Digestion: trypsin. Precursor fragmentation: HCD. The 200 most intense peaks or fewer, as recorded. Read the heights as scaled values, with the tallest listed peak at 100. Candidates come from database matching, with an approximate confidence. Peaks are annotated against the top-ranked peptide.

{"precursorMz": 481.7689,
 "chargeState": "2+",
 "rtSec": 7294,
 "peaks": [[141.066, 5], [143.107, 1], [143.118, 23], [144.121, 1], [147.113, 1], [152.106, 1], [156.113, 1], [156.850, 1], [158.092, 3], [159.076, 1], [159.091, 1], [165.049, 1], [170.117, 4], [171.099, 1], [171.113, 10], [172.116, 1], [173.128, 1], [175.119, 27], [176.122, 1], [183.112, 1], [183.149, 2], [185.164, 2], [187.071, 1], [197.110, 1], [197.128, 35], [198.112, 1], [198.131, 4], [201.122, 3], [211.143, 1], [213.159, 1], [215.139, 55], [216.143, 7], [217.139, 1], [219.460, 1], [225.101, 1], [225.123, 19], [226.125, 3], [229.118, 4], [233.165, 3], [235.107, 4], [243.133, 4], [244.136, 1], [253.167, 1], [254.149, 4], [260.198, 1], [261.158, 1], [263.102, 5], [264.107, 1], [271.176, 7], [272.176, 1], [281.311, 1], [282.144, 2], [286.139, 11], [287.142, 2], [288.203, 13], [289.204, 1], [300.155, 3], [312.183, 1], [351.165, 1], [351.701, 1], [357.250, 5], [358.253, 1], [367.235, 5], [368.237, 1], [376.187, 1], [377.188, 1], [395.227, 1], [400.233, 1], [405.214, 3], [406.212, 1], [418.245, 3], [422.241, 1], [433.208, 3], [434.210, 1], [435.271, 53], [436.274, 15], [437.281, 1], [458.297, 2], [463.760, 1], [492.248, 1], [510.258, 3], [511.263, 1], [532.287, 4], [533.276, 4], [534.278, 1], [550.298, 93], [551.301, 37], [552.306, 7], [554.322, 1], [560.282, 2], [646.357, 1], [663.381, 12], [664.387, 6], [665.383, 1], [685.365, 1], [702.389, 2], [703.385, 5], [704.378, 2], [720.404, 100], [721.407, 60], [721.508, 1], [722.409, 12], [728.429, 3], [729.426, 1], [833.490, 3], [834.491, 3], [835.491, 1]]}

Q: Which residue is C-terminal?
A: Arginine (R)

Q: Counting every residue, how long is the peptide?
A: 8 residues in total.

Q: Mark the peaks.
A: y1 +R 175.12, y2 +I 288.20, y3 +F 435.27, y4 +D 550.30, y5 +L 663.38, y6 +G 720.40, y7 +L 833.49, b2 +EL 243.13, b3 +G 300.16, y1-NH3 158.09, y2-NH3 271.18, y3-NH3 418.25, y4-H2O 532.29, y4-NH3 533.28, y5-NH3 646.36, y6-H2O 702.39, y6-H2O 2+ 351.70, b2-H2O 225.12, b3-H2O 282.14, b4-H2O 395.23, b5-H2O 510.26, a2 215.14, internal-LG-CO 143.12, internal-LG 171.11, internal-LD-CO 201.12, internal-LD 229.12, internal-FI-CO 233.17, internal-DF-CO 235.11, internal-FI 261.16, internal-DF 263.10, internal-GLD 286.14, internal-LDF 376.19, internal-GLDF 433.21, internal-LG-CO 13C 144.12, internal-LG 13C 172.12, y1 13C 176.12, a2 13C 216.14, b2-H2O 13C 226.13, b2 13C 244.14, internal-DF 13C 264.11, internal-GLD 13C 287.14, y2 13C 289.20, internal-GLDF 13C 434.21, y3 13C 436.27, y3 13C2 437.28, b5-H2O 13C 511.26, y4-NH3 13C 534.28, y4 13C 551.30, y4 13C2 552.31, y5 13C 664.39, y6 13C 721.41, y6 13C2 722.41, y7 13C 834.49, y7 13C2 835.49

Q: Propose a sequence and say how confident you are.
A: ELGLDFIR
Match confidence: almost certain, 99%

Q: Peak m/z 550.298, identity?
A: The peak at m/z 550.298 belongs to y4, i.e. the last 4 residues (DFIR), charge 1+.

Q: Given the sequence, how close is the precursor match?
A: The m/z calculates to 481.7689, so the error is 0.0 ppm.

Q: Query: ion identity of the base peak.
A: m/z 720.404 corresponds to y6, i.e. the last 6 residues (GLDFIR), charge 1+.